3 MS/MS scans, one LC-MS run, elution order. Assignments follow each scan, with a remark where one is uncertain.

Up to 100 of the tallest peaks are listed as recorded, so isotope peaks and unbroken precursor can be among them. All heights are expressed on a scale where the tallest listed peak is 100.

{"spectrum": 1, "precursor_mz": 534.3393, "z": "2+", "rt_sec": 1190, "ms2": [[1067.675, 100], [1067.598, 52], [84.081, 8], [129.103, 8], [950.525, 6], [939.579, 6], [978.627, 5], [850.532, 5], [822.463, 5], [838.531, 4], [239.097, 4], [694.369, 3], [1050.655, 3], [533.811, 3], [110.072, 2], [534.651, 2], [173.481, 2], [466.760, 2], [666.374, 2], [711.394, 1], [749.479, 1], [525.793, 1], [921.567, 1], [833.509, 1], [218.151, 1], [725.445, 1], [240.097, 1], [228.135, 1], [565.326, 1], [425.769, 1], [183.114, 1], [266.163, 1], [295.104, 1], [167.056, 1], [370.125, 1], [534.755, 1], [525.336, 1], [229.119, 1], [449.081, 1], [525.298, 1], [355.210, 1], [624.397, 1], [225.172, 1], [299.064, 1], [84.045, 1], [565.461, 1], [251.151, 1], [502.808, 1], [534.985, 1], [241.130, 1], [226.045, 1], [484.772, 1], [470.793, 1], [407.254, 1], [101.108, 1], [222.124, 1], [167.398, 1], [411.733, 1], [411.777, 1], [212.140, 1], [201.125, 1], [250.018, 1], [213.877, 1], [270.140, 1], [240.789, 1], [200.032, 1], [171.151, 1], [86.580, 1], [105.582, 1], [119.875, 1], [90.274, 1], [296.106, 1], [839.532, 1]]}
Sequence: KTITRLHKA
Est. probability: 90%
Close rivals: none
Fragment assignments:
m/z 84.08: imm. K-NH3
m/z 101.11: a(1)
m/z 110.07: imm. H
m/z 201.13: y(2)-NH3
m/z 212.14: b(2)-H2O
m/z 218.15: y(2)
m/z 355.21: y(3)
m/z 425.77: b(7)^2
m/z 525.34: precursor-H2O^2
m/z 624.40: y(5)
m/z 725.45: y(6)
m/z 833.51: b(7)-NH3
m/z 838.53: y(7)
m/z 839.53: y(7) M+1
m/z 850.53: b(7)
m/z 921.57: y(8)-H2O
m/z 939.58: y(8)
m/z 978.63: b(8)
m/z 1067.68: precursor

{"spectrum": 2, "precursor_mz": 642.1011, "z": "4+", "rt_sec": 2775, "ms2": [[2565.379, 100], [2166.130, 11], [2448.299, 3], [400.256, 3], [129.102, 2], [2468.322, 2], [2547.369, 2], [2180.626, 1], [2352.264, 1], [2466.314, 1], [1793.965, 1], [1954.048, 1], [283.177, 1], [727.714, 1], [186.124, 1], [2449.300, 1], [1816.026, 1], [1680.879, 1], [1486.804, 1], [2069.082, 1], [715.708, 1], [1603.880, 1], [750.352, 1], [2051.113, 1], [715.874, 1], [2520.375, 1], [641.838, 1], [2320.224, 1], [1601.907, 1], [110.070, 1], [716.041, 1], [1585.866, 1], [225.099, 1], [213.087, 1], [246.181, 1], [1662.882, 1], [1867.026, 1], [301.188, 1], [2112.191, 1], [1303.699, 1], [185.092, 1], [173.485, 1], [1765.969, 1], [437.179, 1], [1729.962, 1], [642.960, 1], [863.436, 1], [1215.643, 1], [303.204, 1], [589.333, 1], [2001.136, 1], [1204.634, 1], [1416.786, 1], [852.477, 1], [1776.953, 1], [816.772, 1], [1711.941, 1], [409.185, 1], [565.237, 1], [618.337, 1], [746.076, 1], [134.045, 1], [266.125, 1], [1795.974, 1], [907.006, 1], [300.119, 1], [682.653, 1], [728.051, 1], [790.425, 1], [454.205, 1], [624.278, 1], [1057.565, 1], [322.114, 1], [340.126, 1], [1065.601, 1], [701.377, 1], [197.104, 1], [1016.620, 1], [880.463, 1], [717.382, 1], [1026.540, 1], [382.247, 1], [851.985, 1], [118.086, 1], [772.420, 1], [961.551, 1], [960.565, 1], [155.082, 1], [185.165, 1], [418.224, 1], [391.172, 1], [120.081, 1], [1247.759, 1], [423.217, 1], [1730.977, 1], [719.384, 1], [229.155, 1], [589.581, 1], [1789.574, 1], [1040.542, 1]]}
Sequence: PDSHQGKLVFNRTVTLKEDPGKV
Est. probability: 60%
Close rivals: none
Fragment assignments:
m/z 110.07: imm. H
m/z 118.09: y(1)
m/z 120.08: imm. F
m/z 185.09: a(2)
m/z 213.09: b(2)
m/z 229.16: y(2)-NH3
m/z 246.18: y(2)
m/z 300.12: b(3)
m/z 303.20: y(3)
m/z 382.25: y(4)-H2O
m/z 400.26: y(4)
m/z 409.19: a(4)
m/z 423.22: b(8)-H2O^2
m/z 437.18: b(4)
m/z 565.24: b(5)
m/z 750.35: b(7)
m/z 772.42: y(7)
m/z 790.43: b(14)^2
m/z 816.77: b(22)^3
m/z 851.99: y(15)^2
m/z 863.44: b(8)
m/z 1215.64: b(22)-H2O^2
m/z 1585.87: y(14)-H2O
m/z 1603.88: y(14)
m/z 1662.88: b(15)-H2O
m/z 1680.88: b(15)
m/z 1765.97: a(16)
m/z 1776.95: b(16)-NH3
m/z 1793.97: b(16)
m/z 1816.03: y(16)
m/z 2001.14: y(18)
m/z 2051.11: b(18)
m/z 2112.19: y(19)-NH3
m/z 2166.13: b(19)
m/z 2320.22: b(21)
m/z 2448.30: b(22)
m/z 2449.30: b(22) M+1
m/z 2468.32: y(22)
m/z 2565.38: precursor

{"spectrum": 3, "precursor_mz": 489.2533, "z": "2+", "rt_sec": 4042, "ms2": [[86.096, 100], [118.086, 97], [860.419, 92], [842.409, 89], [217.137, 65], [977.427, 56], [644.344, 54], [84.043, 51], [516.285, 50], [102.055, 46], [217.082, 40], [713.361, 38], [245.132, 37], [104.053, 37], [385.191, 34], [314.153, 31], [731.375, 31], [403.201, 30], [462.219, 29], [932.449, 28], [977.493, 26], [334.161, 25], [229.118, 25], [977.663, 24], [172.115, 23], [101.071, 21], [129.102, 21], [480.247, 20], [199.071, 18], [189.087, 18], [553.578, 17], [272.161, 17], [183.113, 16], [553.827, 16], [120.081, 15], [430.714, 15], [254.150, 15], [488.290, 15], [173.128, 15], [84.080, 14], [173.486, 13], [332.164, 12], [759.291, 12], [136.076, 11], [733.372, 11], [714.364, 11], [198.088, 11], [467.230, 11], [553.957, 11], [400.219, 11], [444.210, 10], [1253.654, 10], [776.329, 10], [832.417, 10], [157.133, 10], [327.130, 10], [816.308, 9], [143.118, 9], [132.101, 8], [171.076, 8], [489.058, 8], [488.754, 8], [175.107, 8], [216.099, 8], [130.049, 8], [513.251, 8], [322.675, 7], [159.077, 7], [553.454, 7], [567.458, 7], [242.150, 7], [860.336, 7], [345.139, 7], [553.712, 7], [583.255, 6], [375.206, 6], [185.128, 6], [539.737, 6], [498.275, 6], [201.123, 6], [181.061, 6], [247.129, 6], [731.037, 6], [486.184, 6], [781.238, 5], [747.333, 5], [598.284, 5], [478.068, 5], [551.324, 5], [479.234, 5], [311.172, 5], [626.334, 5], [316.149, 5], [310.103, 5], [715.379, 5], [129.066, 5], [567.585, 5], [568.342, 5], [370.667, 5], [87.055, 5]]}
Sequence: MLSAIQSEV
Est. probability: 99%
Close rivals: none
Fragment assignments:
m/z 86.10: imm. L/I
m/z 101.07: imm. Q
m/z 102.06: imm. E
m/z 104.05: imm. M
m/z 118.09: y(1)
m/z 157.13: int(AI-CO)
m/z 159.08: int(SA)
m/z 173.13: int(LS-CO)
m/z 183.11: int(LS-H2O)
m/z 185.13: int(AI)
m/z 189.09: int(SE-CO)
m/z 198.09: int(QS-H2O)
m/z 199.07: int(SE-H2O)
m/z 201.12: int(LS)
m/z 216.10: int(QS)
m/z 217.08: int(SE)
m/z 217.14: a(2)
m/z 229.12: y(2)-H2O
m/z 242.15: int(IQ)
m/z 245.13: b(2)
m/z 247.13: y(2)
m/z 254.15: int(LSA-H2O)
m/z 272.16: int(LSA)
m/z 314.15: b(3)-H2O
m/z 316.15: y(3)-H2O
m/z 327.13: int(QSE-H2O)
m/z 332.16: b(3)
m/z 334.16: y(3)
m/z 345.14: int(QSE)
m/z 375.21: a(4)
m/z 385.19: b(4)-H2O
m/z 400.22: int(SAIQ)
m/z 403.20: b(4)
m/z 444.21: y(4)-H2O
m/z 462.22: y(4)
m/z 480.25: precursor-H2O^2
m/z 488.29: a(5)
m/z 498.28: b(5)-H2O
m/z 516.29: b(5)
m/z 626.33: b(6)-H2O
m/z 644.34: b(6)
m/z 713.36: b(7)-H2O
m/z 714.36: b(7)-H2O M+1
m/z 731.38: b(7)
m/z 733.37: y(7)
m/z 842.41: b(8)-H2O
m/z 860.42: b(8)
m/z 977.49: precursor

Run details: The biological source of the sample is Homo sapiens. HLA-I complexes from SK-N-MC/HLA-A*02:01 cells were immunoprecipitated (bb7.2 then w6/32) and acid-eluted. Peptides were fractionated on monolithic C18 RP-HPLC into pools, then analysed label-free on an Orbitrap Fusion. Sample conditions: run type: fraction series; strain: SK-N-MC expressing HLA-A*02:01; material: cells; health: Ewing sarcoma; treatment: untreated; extract: HLA class I peptides (bb7.2 immunoprecipitation); fraction: 9. Sample preparation did not include digestion with a protease. Mass spectrometer: Orbitrap Fusion.